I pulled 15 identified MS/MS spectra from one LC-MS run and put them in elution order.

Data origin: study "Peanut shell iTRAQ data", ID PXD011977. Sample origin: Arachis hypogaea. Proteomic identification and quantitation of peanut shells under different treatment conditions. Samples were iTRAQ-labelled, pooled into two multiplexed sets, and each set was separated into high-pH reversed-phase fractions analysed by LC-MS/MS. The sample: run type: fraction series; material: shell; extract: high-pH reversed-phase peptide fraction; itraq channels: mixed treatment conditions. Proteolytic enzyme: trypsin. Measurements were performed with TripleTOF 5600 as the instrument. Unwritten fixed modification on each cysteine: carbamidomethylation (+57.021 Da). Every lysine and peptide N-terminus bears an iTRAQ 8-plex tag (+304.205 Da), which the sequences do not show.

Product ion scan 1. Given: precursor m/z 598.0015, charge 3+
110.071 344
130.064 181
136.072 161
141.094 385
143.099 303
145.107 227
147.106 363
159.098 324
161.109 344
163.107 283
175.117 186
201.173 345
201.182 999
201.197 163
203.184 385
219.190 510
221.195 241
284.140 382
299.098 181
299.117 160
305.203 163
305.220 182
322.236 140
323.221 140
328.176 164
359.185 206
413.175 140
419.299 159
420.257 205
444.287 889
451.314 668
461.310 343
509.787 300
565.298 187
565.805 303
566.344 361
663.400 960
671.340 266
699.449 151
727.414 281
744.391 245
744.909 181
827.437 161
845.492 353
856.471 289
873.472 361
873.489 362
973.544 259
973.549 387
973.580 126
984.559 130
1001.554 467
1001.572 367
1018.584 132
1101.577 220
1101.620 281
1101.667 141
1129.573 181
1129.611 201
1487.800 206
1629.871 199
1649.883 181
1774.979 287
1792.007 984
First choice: RPWEQQPDK
Match confidence: confident
Formula: C66[13C]14H126N22[15N]2O22
Monoisotopic mass: 1790.9889 Da
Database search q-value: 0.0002
Precursor neutral mass: 1790.983 Da
Interpreted peaks: y1 at 451.31, b1 at 461.31, b6(2+) at 565.30, y2 at 566.34, y3 at 663.40, b8(2+) at 671.34, b3-NH3 at 727.41, a4 at 845.49, b4-NH3 at 856.47, b4 at 873.49, a5 at 973.55, b5 at 1001.55, b6 at 1129.61

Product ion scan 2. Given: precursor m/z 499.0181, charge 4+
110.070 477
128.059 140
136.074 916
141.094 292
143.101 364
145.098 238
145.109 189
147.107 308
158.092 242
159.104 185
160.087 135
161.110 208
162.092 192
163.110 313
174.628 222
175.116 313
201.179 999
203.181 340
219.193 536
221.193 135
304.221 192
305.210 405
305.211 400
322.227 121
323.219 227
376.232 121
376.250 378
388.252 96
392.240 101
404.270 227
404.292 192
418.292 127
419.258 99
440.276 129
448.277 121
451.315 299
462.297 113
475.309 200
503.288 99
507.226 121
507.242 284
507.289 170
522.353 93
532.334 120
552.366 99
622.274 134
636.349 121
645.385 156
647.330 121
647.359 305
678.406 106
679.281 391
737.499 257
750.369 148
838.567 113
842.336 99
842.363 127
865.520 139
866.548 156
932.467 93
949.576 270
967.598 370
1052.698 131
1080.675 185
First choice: KETLAYGDSNMR
Match confidence: confident
Formula: C71[13C]14H141N23[15N]2O27S
Monoisotopic mass: 1992.0560 Da
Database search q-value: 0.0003
Precursor neutral mass: 1992.043 Da
Interpreted peaks: Y immonium at 136.07, y1-NH3 at 158.09, y1 at 175.12, cleaved tag at 305.21, b3-H2O(2+) at 475.31, y4 at 507.24, b4-NH3(2+) at 532.33, y6 at 679.28, b1 at 737.50, a2 at 838.57, y7 at 842.34, b2 at 866.55, b3-H2O at 949.58, b3 at 967.60, b4 at 1080.68

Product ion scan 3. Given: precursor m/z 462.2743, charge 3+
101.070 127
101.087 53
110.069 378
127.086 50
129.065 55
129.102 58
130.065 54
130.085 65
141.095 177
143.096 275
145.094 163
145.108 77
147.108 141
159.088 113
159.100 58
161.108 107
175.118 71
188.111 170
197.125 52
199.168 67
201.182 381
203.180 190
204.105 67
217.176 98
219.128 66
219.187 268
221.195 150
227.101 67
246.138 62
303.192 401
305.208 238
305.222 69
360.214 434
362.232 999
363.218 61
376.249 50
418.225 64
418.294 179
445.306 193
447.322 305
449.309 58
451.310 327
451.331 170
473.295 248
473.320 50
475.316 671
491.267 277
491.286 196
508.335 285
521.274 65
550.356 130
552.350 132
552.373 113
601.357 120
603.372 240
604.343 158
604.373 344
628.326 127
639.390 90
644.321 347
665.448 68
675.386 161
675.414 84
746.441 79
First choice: LGEAAMGK
Match confidence: confident
Formula: C46[13C]14H105N15[15N]2O17S
Monoisotopic mass: 1383.8005 Da
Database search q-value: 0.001
Precursor neutral mass: 1383.801 Da
Interpreted peaks: b1 at 418.29, a2 at 447.32, y1 at 451.31, b2 at 475.32, y2 at 508.34, y3 at 639.39, b4 at 675.39, b5 at 746.44

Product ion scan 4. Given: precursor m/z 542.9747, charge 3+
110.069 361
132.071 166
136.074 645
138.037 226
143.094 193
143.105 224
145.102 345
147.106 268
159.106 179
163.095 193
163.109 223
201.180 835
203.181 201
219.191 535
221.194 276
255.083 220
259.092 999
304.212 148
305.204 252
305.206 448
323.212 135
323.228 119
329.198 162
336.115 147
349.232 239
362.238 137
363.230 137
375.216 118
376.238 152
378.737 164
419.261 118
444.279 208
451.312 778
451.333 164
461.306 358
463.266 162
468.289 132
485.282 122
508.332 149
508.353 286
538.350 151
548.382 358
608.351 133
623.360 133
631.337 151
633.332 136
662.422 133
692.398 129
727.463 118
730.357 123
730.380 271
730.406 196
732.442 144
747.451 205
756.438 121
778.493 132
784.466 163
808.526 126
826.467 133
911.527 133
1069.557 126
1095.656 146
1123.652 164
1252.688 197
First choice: RPPELPEELSR
Match confidence: probable
Formula: C64[13C]7H119N20[15N]O22
Monoisotopic mass: 1625.9044 Da
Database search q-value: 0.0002
Precursor neutral mass: 1625.902 Da
Interpreted peaks: y5 at 633.33, y6 at 730.38, b4 at 784.47, y9 at 1069.56, a7 at 1095.66, b7 at 1123.65, b8 at 1252.69

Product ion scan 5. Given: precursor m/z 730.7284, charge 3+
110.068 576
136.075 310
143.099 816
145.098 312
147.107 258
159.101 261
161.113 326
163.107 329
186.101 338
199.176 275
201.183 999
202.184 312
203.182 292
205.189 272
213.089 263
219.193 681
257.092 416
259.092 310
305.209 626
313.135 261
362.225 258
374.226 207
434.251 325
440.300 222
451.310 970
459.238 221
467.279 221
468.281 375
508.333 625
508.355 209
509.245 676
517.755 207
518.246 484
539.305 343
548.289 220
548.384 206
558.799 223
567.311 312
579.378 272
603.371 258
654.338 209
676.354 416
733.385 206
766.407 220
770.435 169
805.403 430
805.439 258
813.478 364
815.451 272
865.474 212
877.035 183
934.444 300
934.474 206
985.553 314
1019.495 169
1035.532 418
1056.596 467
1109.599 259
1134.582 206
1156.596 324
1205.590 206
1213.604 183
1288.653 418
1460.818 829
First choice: YAHEETVATASFAGK
Match confidence: confident
Formula: C84[13C]14H152N24[15N]2O30
Monoisotopic mass: 2189.1578 Da
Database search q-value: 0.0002
Precursor neutral mass: 2189.163 Da
Interpreted peaks: H immonium at 110.07, Y immonium at 136.08, cleaved tag at 305.21, y6-NH3(2+) at 434.25, y1 at 451.31, b1 at 468.28, y2 at 508.33, b6-H2O(2+) at 509.25, b6(2+) at 518.25, b2 at 539.31, y3 at 579.38, b3 at 676.35, b4 at 805.40, y5 at 813.48, b5 at 934.44, y7 at 985.55, y8 at 1056.60, b7 at 1134.58, b8 at 1205.59, b9-H2O at 1288.65

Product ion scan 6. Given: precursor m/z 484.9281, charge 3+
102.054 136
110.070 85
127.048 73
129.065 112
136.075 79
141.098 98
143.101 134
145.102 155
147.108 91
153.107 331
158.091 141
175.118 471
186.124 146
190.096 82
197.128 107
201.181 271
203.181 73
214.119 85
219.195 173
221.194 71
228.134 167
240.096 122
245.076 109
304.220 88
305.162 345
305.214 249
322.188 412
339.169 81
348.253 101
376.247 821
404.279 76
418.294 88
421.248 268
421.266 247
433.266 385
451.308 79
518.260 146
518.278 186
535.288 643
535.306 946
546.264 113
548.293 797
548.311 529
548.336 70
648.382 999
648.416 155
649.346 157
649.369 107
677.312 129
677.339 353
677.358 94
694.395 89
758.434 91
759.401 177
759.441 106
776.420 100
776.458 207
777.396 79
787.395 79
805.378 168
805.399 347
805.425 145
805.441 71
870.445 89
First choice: AGDEQLNVFR
Match confidence: confident
Formula: C56[13C]7H101N18[15N]O20
Monoisotopic mass: 1451.7675 Da
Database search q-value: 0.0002
Precursor neutral mass: 1451.762 Da
Interpreted peaks: E immonium at 102.05, y1-NH3 at 158.09, y1 at 175.12, NV-CO internal at 186.12, NV internal at 214.12, LN internal at 228.13, DE internal at 245.08, y2-NH3 at 305.16, cleaved tag at 305.21, y2 at 322.19, a1 at 348.25, b1 at 376.25, y3 at 421.25, b2 at 433.27, y4-NH3 at 518.28, y4 at 535.31, b3 at 548.29, y5 at 648.38, a4 at 649.35, b4 at 677.34, y6-NH3 at 759.40, a5 at 777.40, b5-H2O at 787.40, b5 at 805.40

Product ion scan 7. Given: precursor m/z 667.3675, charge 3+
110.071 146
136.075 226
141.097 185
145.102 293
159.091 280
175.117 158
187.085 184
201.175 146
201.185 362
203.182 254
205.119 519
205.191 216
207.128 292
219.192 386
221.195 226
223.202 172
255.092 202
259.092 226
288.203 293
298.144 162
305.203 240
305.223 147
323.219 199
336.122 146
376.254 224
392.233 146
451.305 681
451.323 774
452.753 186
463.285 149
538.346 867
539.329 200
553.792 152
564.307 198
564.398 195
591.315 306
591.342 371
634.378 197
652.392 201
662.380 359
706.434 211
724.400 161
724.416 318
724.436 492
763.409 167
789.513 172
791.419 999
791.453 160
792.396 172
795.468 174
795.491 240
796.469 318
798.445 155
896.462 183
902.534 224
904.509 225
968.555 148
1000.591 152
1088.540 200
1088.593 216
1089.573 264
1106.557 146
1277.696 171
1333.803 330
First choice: SAQAEIDSVAWSK
Match confidence: confident
Formula: C74[13C]14H142N22[15N]2O28
Monoisotopic mass: 1999.0836 Da
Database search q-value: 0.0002
Precursor neutral mass: 1999.081 Da
Interpreted peaks: W immonium at 159.09, y1 at 451.32, b2 at 463.29, y2 at 538.35, b3 at 591.34, b4 at 662.38, y3 at 724.44, b5 at 791.42, y4 at 795.47, b6 at 904.51, b8-H2O at 1088.54, b8 at 1106.56

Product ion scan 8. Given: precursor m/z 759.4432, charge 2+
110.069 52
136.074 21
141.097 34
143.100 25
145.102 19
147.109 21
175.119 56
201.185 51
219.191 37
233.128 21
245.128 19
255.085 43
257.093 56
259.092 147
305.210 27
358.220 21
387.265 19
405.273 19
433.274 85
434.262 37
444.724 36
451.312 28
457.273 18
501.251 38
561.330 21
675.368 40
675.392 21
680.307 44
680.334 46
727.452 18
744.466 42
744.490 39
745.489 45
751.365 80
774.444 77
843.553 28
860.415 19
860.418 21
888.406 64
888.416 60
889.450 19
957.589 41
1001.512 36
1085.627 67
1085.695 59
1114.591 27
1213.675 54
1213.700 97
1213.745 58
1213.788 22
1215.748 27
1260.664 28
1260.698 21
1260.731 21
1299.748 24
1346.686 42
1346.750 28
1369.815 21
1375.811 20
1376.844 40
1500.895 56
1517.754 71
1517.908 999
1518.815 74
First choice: QQNVPFIVIR
Match confidence: probable
Formula: C63[13C]7H116N19[15N]O17
Monoisotopic mass: 1516.9033 Da
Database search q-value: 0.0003
Precursor neutral mass: 1516.872 Da
Interpreted peaks: y1 at 175.12, y3 at 387.27, a1 at 405.27, b1 at 433.27, b2 at 561.33, b3 at 675.37, y6-NH3 at 727.45, y6 at 744.47, b4 at 774.44, y7 at 843.55, y8 at 957.59, y9 at 1085.63, b8-NH3 at 1213.70, precursor at 1517.91

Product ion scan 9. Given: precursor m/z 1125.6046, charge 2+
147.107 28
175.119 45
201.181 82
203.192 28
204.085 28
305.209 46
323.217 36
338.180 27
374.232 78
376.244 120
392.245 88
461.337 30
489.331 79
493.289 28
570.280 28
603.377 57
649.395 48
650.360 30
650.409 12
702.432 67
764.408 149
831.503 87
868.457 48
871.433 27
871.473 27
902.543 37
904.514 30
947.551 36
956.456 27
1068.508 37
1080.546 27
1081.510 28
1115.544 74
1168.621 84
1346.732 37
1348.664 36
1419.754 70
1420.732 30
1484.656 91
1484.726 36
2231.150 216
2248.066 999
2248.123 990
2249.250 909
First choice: ALNVEASEVESAGGVGTSLR
Match confidence: probable
Formula: C87[13C]7H160N27[15N]O35
Monoisotopic mass: 2249.1806 Da
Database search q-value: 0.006
Precursor neutral mass: 2249.195 Da
Interpreted peaks: y1 at 175.12, cleaved tag at 305.21, b1 at 376.24, a2 at 461.34, b2 at 489.33, b3 at 603.38, b4 at 702.43, b5 at 831.50, b10 at 1346.73, y14 at 1348.66

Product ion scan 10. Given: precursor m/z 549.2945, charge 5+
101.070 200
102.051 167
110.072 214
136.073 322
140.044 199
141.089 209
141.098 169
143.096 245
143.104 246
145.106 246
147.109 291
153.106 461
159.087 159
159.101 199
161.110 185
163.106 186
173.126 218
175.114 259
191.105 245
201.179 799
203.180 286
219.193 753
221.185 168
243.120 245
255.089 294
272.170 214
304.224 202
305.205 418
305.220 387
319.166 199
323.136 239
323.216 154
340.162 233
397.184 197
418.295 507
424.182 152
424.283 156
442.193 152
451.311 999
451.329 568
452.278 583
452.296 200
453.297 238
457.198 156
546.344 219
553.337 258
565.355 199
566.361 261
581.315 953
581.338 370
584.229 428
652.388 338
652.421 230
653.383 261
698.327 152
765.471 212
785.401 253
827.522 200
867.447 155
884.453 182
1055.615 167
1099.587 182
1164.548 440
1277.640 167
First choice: FEPNQEDLILQGDSSISNK
Match confidence: probable
Formula: C105[13C]14H192N30[15N]2O41
Monoisotopic mass: 2741.4333 Da
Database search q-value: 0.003
Precursor neutral mass: 2741.436 Da
Interpreted peaks: Q immonium at 101.07, a1 at 424.28, y1 at 451.31, b1 at 452.28, a2 at 553.34, y2 at 565.36, b2 at 581.32, PNQED internal at 584.23, y3 at 652.39, y4 at 765.47, b7 at 1164.55, b8 at 1277.64

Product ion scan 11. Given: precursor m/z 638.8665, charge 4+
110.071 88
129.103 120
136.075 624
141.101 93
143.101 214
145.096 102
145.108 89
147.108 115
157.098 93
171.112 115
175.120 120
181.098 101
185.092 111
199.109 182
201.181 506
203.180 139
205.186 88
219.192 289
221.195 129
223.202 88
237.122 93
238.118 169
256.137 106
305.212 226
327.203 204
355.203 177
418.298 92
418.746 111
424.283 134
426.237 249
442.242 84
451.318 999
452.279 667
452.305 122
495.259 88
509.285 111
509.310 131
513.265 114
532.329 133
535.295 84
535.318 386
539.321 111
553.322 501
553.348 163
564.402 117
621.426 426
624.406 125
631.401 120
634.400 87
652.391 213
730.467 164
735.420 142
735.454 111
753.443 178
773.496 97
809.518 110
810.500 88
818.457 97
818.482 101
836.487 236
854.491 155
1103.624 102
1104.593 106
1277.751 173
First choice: FTVTTYSPTGVAITSTGIK
Match confidence: confident
Formula: C102[13C]14H190N26[15N]2O35
Monoisotopic mass: 2551.4359 Da
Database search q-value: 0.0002
Precursor neutral mass: 2551.437 Da
Interpreted peaks: GV-CO internal at 129.10, Y immonium at 136.08, GV internal at 157.10, VA internal at 171.11, PT-H2O internal at 181.10, SP internal at 185.09, PT internal at 199.11, cleaved tag at 305.21, a1 at 424.28, PTGVA internal at 426.24, y1 at 451.32, b1 at 452.28, b2-H2O at 535.32, y8-NH3(2+) at 539.32, b2 at 553.32, y2 at 564.40, y3 at 621.43, a3 at 624.41, b3 at 652.39, b4-H2O at 735.42, b4 at 753.44, y5 at 809.52, b5-H2O at 836.49, b5 at 854.49, b7 at 1104.59

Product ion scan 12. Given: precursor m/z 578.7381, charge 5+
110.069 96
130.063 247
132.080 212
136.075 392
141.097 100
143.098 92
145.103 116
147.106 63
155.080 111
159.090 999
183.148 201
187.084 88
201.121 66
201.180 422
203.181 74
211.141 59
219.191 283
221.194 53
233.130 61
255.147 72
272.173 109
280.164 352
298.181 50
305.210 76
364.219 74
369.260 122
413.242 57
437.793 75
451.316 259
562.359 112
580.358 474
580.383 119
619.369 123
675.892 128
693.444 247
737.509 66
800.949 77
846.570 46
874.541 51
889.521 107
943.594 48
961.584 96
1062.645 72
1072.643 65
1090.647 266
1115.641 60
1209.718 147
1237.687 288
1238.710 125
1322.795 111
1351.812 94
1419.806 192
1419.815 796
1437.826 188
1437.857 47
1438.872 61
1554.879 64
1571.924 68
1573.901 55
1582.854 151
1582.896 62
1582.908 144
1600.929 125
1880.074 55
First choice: KHSEFISYPISLWIEK
Match confidence: confident
Formula: C116[13C]21H213N30[15N]3O34
Monoisotopic mass: 2888.6568 Da
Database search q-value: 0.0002
Precursor neutral mass: 2888.654 Da
Interpreted peaks: H immonium at 110.07, Y immonium at 136.08, W immonium at 159.09, PI-CO internal at 183.15, IS internal at 201.12, PI internal at 211.14, cleaved tag at 305.21, b4(3+) at 364.22, b1(2+) at 369.26, b5(3+) at 413.24, b2(2+) at 437.79, y1 at 451.32, y2 at 580.36, b5(2+) at 619.37, b6(2+) at 675.89, y3 at 693.44, b1 at 737.51, b8(2+) at 800.95, a2 at 846.57, b3-H2O at 943.59, a4 at 1062.65, b4-H2O at 1072.64, b4 at 1090.65, b7-H2O at 1419.82, b7 at 1437.83, b8-H2O at 1582.90, b11-H2O at 1880.07

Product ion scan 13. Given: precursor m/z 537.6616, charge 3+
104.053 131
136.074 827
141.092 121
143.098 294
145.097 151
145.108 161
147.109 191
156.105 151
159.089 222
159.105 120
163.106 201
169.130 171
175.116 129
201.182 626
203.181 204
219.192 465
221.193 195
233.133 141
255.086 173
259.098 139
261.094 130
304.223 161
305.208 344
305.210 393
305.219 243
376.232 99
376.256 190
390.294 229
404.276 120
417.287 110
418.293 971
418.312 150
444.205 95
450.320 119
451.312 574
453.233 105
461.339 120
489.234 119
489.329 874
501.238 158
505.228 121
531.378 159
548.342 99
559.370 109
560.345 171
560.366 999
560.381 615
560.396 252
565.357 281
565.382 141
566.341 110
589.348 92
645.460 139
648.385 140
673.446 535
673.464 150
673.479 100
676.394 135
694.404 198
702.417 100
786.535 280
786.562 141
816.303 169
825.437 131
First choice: LAALLMENK
Match confidence: confident
Formula: C58[13C]14H127N17[15N]2O19S
Monoisotopic mass: 1609.9687 Da
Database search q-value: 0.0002
Precursor neutral mass: 1609.963 Da
Interpreted peaks: M immonium at 104.05, cleaved tag at 305.21, a1 at 390.29, b1 at 418.29, y1 at 451.31, a2 at 461.34, b2 at 489.33, b3 at 560.37, y2 at 565.36, b4 at 673.45, y3-H2O at 676.39, y3 at 694.40, b5 at 786.54, y4 at 825.44

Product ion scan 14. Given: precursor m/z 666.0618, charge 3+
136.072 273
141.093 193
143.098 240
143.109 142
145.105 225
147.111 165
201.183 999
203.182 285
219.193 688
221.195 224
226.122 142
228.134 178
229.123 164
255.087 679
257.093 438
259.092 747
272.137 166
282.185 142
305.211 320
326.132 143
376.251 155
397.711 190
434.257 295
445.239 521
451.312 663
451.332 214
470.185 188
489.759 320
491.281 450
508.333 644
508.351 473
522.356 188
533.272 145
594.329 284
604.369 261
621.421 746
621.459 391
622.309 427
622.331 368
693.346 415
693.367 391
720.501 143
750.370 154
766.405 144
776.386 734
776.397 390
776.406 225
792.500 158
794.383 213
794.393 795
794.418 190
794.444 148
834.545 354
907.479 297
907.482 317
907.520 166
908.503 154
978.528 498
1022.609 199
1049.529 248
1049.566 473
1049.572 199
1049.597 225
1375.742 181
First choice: EGMATLAALNVLGK
Match confidence: confident
Formula: C74[13C]14H154N22[15N]2O25S
Monoisotopic mass: 1995.1648 Da
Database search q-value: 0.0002
Precursor neutral mass: 1995.164 Da
Interpreted peaks: cleaved tag at 305.21, b1 at 434.26, y1 at 451.31, b2 at 491.28, y2 at 508.33, a3 at 594.33, y3 at 621.42, b3 at 622.31, b4 at 693.35, y4 at 720.50, a5 at 766.41, b5-H2O at 776.39, b5 at 794.39, y5 at 834.55, b6 at 907.48, b7 at 978.53, b8 at 1049.57, b11 at 1375.74

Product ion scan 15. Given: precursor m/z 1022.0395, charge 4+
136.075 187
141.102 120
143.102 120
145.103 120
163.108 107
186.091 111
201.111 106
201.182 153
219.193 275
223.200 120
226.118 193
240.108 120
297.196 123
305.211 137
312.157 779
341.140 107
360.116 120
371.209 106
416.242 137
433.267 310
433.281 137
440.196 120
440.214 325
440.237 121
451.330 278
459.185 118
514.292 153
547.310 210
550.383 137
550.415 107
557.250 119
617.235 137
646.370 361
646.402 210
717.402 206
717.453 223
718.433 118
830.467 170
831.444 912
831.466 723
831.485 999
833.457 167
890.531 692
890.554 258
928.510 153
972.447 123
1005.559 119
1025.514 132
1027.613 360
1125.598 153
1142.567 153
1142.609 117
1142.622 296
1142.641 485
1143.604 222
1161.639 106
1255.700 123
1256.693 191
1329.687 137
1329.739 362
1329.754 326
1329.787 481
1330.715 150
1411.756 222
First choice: QGGVANPVDISSVSAVDEDIEQAGLPAGVDPENVK
Match confidence: probable
Formula: C161[13C]14H286N46[15N]2O63
Monoisotopic mass: 4084.1062 Da
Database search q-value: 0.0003
Precursor neutral mass: 4084.129 Da
Interpreted peaks: PAG internal at 226.12, cleaved tag at 305.21, PVD internal at 312.16, b1 at 433.27, PENV internal at 440.21, b3 at 547.31, y2 at 550.38, b6 at 831.47, y5 at 890.53, b7 at 928.51, y6 at 1005.56, b9-NH3 at 1125.60, b9 at 1142.61, y8 at 1161.64, b10 at 1255.70, y10 at 1329.74, b12-H2O at 1411.76